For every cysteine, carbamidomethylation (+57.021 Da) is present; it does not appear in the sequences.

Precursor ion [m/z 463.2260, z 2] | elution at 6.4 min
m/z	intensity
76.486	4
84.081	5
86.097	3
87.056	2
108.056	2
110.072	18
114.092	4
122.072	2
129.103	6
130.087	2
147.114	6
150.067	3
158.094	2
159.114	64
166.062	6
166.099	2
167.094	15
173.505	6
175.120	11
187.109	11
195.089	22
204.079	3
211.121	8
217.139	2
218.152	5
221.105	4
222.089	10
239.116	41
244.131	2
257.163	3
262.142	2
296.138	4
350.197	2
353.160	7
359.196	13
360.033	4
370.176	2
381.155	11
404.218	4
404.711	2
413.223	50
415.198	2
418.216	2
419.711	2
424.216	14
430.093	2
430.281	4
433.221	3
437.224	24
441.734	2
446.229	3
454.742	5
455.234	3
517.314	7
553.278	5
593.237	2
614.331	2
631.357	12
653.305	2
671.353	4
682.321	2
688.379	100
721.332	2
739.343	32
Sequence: SVGEGHPDK
Estimated probability: 99%
Could also be: none in contention
Formula: C38H60N12O15; Monoisotopic mass: 924.4301 Da; Precursor mass error: +7.9 ppm; Explained intensity: 31%; Bonds covered: 7 of 8; Neutral mass: 924.437 Da; Termini: one end was not made by the enzyme
Peak assignments:
76.486	4	?
84.081	5	immonium K-NH3
86.097	3	?
87.056	2	?
108.056	2	?
110.072	18	immonium H
114.092	4	?
122.072	2	?
129.103	6	y1-H2O
130.087	2	y1-NH3
147.114	6	y1
150.067	3	?
158.094	2	?
159.114	64	a2
166.062	6	?
166.099	2	?
167.094	15	?
173.505	6	?
175.120	11	?
187.109	11	b2
195.089	22	?
204.079	3	?
211.121	8	?
217.139	2	?
218.152	5	?
221.105	4	?
222.089	10	?
239.116	41	?
244.131	2	b3
257.163	3	?
262.142	2	y2
296.138	4	?
350.197	2	?
353.160	7	?
359.196	13	y3
360.033	4	?
370.176	2	y7++
381.155	11	int(GEGH)
404.218	4	?
404.711	2	?
413.223	50	?
415.198	2	?
418.216	2	?
419.711	2	y8++
424.216	14	?
430.093	2	?
430.281	4	?
433.221	3	?
437.224	24	?
441.734	2	?
446.229	3	?
454.742	5	?
455.234	3	?
517.314	7	?
553.278	5	y5
593.237	2	?
614.331	2	?
631.357	12	?
653.305	2	?
671.353	4	?
682.321	2	y6
688.379	100	?
721.332	2	y7-H2O
739.343	32	y7

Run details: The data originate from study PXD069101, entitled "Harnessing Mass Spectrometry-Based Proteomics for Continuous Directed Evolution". Organism(s): Saccharomyces cerevisiae. Sample conditions: method: nano C18 LC, Orbitrap Fusion DDA, label-free. Digested with trypsin. Fragmentation mode: HCD.